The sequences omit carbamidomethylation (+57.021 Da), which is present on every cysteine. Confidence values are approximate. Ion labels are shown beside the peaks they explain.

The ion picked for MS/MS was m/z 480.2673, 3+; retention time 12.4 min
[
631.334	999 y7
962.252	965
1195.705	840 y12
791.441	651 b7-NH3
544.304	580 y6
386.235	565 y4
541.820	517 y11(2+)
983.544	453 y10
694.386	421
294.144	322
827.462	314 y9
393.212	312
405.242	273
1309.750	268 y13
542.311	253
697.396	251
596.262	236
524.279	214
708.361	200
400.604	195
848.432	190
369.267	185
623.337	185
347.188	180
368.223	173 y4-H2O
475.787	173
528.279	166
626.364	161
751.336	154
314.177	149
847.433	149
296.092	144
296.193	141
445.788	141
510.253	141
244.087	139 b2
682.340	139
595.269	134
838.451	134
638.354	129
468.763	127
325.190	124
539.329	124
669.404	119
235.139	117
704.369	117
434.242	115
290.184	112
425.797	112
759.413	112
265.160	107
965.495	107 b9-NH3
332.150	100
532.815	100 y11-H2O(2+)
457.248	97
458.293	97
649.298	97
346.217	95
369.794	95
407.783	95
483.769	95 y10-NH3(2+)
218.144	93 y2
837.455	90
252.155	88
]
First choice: ENIVRPVSSAPAAK
Confidence in the match: 99%
Modifications: none; Chemical formula: C62H107N19O20; Theoretical neutral mass: 1437.7940 Da; Share of listed intensity explained: 41%; Order taken from the database: P6-V7, S9-A10, P11-A12, A13-K14

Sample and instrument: Digest: trypsin.